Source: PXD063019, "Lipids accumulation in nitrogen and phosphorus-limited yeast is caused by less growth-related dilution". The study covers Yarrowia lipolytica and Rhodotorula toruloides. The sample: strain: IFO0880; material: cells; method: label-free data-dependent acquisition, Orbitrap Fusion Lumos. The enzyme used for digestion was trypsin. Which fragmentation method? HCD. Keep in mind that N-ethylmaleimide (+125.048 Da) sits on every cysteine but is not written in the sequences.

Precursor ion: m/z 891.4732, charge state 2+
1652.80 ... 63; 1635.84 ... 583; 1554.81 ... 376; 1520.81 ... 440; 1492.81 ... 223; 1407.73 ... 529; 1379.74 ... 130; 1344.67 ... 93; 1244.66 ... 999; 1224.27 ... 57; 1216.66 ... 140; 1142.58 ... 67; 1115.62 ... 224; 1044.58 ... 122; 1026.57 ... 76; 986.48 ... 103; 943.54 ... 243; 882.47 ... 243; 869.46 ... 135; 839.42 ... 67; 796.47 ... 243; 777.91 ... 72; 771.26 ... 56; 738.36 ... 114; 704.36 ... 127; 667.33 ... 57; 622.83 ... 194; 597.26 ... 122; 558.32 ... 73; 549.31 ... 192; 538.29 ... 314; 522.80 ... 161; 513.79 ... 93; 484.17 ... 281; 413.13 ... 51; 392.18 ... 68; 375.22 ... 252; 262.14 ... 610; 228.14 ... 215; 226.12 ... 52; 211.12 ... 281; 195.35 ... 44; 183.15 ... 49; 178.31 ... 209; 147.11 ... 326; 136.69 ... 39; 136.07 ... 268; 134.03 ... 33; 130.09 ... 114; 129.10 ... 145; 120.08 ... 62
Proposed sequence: ARPITTGVFTAEYLDK [confident]
PTMs: none | Calculated monoisotopic mass: 1780.9359 Da | Precursor mass error: -2.3 ppm | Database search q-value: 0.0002 | Precursor neutral mass: 1780.932 Da | Order not fixed by the main ion series: A1-R2, P3-I4, G7-V8
Peak assignments: [(120.08, "imm F"), (129.10, "y1-H2O"), (130.09, "y1-NH3"), (136.07, "imm Y"), (147.11, "y1"), (211.12, "b2-NH3"), (228.14, "b2"), (262.14, "y2"), (375.22, "y3"), (392.18, "internal YLD"), (513.79, "b10-H2O²⁺"), (522.80, "b10²⁺"), (538.29, "y4"), (549.31, "b11-H2O²⁺"), (558.32, "b11²⁺"), (622.83, "b12²⁺"), (667.33, "y5"), (704.36, "b13²⁺"), (738.36, "y6"), (777.91, "y14²⁺"), (796.47, "b8"), (839.42, "y7"), (882.47, "p-H2O²⁺"), (943.54, "b9"), (986.48, "y8"), (1026.57, "b10-H2O"), (1044.58, "b10"), (1115.62, "b11"), (1142.58, "y10"), (1216.66, "a12"), (1244.66, "b12"), (1344.67, "y12"), (1379.74, "a13"), (1407.73, "b13"), (1492.81, "a14"), (1520.81, "b14"), (1554.81, "y14"), (1635.84, "b15")]